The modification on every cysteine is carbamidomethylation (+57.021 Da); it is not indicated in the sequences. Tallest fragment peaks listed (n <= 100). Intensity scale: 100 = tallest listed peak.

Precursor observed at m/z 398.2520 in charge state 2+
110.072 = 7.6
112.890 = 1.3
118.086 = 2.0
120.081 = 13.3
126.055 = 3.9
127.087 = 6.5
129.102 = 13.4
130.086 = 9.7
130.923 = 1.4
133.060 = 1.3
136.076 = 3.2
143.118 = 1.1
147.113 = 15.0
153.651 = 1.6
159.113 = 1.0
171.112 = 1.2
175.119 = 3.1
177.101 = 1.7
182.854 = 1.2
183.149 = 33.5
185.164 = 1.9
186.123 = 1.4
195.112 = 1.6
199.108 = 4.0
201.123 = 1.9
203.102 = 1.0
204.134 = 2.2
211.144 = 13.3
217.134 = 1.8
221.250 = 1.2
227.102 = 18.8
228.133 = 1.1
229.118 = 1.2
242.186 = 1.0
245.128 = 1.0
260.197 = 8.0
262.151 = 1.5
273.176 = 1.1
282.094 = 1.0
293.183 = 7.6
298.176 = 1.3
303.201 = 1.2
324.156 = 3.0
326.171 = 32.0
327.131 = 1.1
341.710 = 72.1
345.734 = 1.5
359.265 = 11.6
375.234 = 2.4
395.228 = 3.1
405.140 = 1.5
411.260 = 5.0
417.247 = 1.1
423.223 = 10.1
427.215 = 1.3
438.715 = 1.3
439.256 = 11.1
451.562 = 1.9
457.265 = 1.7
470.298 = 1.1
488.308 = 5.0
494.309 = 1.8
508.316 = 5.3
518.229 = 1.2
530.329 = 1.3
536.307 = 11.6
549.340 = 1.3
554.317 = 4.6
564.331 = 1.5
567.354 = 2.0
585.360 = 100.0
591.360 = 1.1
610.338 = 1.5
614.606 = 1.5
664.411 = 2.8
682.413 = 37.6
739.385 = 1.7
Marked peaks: [(147.113, "y1 +K"), (260.197, "y2 +L"), (359.265, "y3 +V"), (488.308, "y4 +E"), (585.360, "y5 +P"), (293.183, "y5++"), (682.413, "y6 +P"), (341.710, "y6++"), (211.144, "b2 +LP"), (536.307, "b5 +PEV"), (129.102, "y1-H2O"), (130.086, "y1-NH3"), (242.186, "y2-H2O"), (470.298, "y4-H2O"), (567.354, "y5-H2O"), (183.149, "a2"), (508.316, "a5"), (195.112, "int PP"), (199.108, "int PE-CO"), (201.123, "int EV-CO"), (227.102, "int PE"), (229.118, "int EV"), (324.156, "int PPE"), (326.171, "int PEV"), (423.223, "int PPEV"), (439.256, "int PEVL")]
Peptide call: LPPEVLK [99%]
Modified residues: none
Elemental formula: C38H66N8O10
Monoisotopic mass: 794.4902 Da
Mass error: -0.9 ppm
Residues whose order the peaks leave open: none

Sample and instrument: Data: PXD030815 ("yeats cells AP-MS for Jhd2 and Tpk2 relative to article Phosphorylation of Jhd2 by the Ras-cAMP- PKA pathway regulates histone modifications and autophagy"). The sample was prepared from Saccharomyces cerevisiae. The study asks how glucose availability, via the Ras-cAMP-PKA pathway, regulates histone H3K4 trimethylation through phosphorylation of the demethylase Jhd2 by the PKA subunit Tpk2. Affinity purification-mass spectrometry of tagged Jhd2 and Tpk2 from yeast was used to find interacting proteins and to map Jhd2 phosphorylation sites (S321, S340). Sample conditions: material: affinity-purified protein complexes from cell lysate; medium: YPD rich medium; time: grown to OD600 1.0; extract: anti-FLAG or IgG bead affinity purification, on-bead trypsin digest. Proteins were subjected to digestion with trypsin. Spectra from Q Exactive HF, fragmentation method HCD.